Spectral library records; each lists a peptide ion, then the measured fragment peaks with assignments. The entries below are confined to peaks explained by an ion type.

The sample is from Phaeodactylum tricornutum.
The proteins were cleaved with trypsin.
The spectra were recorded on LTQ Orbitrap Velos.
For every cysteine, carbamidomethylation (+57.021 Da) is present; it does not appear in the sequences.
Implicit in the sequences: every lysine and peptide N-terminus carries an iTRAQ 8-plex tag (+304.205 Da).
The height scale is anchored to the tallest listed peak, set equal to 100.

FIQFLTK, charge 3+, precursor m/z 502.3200
(101.071,11) [Q immonium]
(215.139,3) [int. LT]
(233.165,5) [int. FL-CO]
(242.150,6) [int. IQ]
(248.138,2) [int. QF-CO]
(261.159,3) [int. FL]
(276.133,2) [int. QF]
(276.685,14) [y2^2]
(305.209,6) [intact tag]
(324.221,4) [y3-H2O^2]
(333.229,4) [y3^2]
(389.218,2) [int. IQF]
(397.755,6) [y4-H2O^2]
(406.756,2) [y4^2]
(451.316,45) [y1]
(452.278,41) [b1]
(461.785,6) [y5-H2O^2]
(496.310,23) [precursor-H2O^3]
(534.355,2) [y2-H2O]
(537.365,2) [a2]
(552.363,100) [y2]
(565.362,34) [b2]
(647.436,7) [y3-H2O]
(665.446,28) [y3]
(693.420,69) [b3]
(794.505,6) [y4-H2O]
(812.513,33) [y4]
(823.457,2) [b4-NH3]
(840.489,49) [b4]
(923.550,2) [y5-NH3]
(953.573,6) [b5]
Confidence in the match: confident, 99%

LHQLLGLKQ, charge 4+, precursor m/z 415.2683
(101.071,10) [Q immonium]
(110.071,5) [H immonium]
(130.050,46) [y1-NH3]
(147.076,57) [y1]
(214.155,2) [int. QL-CO]
(242.150,2) [int. QL]
(266.126,2) [int. HQ]
(278.180,10) [b2^2]
(281.678,1) [y2-NH3^2]
(290.190,7) [y2^2]
(305.210,15) [intact tag]
(342.209,100) [b3^2]
(389.745,1) [b4-H2O^2]
(390.238,2) [b4-NH3^2]
(398.751,60) [b4^2]
(418.294,11) [b1]
(446.287,2) [b5-H2O^2]
(455.293,19) [b5^2]
(475.292,2) [b6-NH3^2]
(483.804,53) [b6^2]
(504.665,13) [b8^3]
(540.346,5) [b7^2]
(555.353,18) [b2]
(562.353,1) [y2-NH3]
(579.374,13) [y2]
(603.410,13) [int. GLK]
(683.411,6) [b3]
(716.494,10) [int. LGLK]
(796.498,3) [b4]
(966.602,4) [b6]
Confidence in the match: confident, 99%

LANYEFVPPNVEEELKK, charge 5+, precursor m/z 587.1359
(102.055,7) [E immonium]
(136.076,24) [Y immonium]
(186.087,2) [int. AN]
(277.118,3) [int. EF]
(293.112,4) [int. YE]
(309.155,17) [int. PPN]
(408.223,6) [int. VPPN]
(418.293,16) [b1]
(442.309,17) [y2^2]
(451.315,27) [y1]
(489.330,12) [b2]
(498.851,10) [y3^2]
(537.266,6) [int. PPNVE]
(563.373,14) [y4^2]
(565.339,4) [y9^3]
(597.684,100) [y10^3]
(603.372,32) [b3]
(618.888,2) [y5-H2O^2]
(627.894,25) [y5^2]
(666.307,3) [int. PPNVEE]
(683.410,4) [y6-H2O^2]
(692.416,20) [y6^2]
(741.951,6) [y7^2]
(766.437,9) [b4]
(798.975,3) [y8^2]
(847.496,12) [y9^2]
(867.485,2) [a5]
(878.452,3) [b5-NH3]
(895.478,14) [b5]
(896.024,21) [y10^2]
(1025.523,3) [b6-NH3]
(1042.547,11) [b6]
(1124.589,3) [b7-NH3]
(1141.615,14) [b7]
Confidence in the match: confident, 99%